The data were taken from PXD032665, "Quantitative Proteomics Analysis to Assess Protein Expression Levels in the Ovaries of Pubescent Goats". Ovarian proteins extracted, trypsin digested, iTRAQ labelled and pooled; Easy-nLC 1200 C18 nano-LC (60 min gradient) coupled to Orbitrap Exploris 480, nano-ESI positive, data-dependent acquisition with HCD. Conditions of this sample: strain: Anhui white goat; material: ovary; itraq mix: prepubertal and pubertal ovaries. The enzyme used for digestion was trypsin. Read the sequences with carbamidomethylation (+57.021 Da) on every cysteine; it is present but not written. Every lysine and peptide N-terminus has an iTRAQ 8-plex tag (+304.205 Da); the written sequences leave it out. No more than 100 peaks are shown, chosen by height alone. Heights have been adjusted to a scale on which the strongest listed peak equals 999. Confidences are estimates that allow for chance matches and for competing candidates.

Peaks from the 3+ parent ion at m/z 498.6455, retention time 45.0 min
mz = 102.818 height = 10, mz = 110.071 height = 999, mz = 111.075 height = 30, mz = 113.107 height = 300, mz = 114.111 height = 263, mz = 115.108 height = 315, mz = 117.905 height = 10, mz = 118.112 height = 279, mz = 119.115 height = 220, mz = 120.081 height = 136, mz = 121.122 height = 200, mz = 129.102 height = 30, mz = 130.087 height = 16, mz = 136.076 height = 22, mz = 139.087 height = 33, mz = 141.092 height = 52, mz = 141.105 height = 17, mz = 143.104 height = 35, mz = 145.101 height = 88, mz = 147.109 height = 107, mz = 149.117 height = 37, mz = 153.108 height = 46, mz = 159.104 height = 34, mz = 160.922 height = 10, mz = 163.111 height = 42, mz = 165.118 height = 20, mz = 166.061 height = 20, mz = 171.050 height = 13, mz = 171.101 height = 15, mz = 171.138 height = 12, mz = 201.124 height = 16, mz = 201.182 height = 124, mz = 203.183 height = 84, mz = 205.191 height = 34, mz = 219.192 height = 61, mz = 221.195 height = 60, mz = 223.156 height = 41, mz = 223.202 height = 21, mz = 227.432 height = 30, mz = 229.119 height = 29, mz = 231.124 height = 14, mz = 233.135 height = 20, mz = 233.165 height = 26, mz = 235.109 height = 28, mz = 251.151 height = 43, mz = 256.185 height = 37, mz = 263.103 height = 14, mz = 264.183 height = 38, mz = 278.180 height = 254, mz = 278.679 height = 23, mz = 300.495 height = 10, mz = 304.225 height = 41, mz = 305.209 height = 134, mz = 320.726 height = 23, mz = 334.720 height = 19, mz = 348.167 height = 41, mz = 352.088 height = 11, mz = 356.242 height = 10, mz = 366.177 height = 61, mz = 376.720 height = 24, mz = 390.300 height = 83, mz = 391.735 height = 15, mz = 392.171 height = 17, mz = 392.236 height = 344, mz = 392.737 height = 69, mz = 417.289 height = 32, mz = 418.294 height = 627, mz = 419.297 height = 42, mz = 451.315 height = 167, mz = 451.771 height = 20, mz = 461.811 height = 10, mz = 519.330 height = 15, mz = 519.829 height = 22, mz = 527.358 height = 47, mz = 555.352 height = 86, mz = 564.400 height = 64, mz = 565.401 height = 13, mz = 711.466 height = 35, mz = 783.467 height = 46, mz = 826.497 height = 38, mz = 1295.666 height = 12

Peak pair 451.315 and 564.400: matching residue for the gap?
For a gap of 113.085, the match is leucine or isoleucine (L/I), with residue mass 113.084.

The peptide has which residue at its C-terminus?
K, lysine.

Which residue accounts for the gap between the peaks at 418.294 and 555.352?
The spacing of 137.058 matches histidine (H), whose residue mass is 137.059.

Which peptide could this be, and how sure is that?
#1 IHLDFLK (high, 99%)

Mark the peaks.
| m/z | ion |
|---|---|
| 110.071 | imm. H |
| 111.075 | imm. H+i |
| 113.107 | tag reporter |
| 114.111 | tag reporter |
| 115.108 | tag reporter |
| 118.112 | tag reporter |
| 119.115 | tag reporter |
| 121.122 | tag reporter |
| 201.124 | int LD-28 |
| 223.156 | int HL-28 |
| 229.119 | int LD |
| 251.151 | int HL |
| 263.103 | int DF |
| 278.180 | b2^2 |
| 278.679 | b2^2+i |
| 305.209 | cleaved tag |
| 334.720 | b3^2 |
| 356.242 | y3^2 |
| 366.177 | int HLD |
| 390.300 | a1 |
| 392.236 | b4^2 |
| 392.737 | b4^2+i |
| 418.294 | b1 |
| 419.297 | b1+i |
| 451.315 | y1 |
| 527.358 | a2 |
| 555.352 | b2 |
| 564.400 | y2 |
| 565.401 | y2+i |
| 711.466 | y3 |
| 783.467 | b4 |
| 826.497 | y4 |

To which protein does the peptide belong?
Platelet-derived growth factor receptor alpha (PDGFRA, A0A452DRA7), residues 984 to 990; the same sequence is also encoded elsewhere (other genes: 1).

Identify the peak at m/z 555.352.
The annotation at m/z 555.352 is b2, which stands for the first 2 residues (IH), charge 1+.

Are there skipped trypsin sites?
Zero.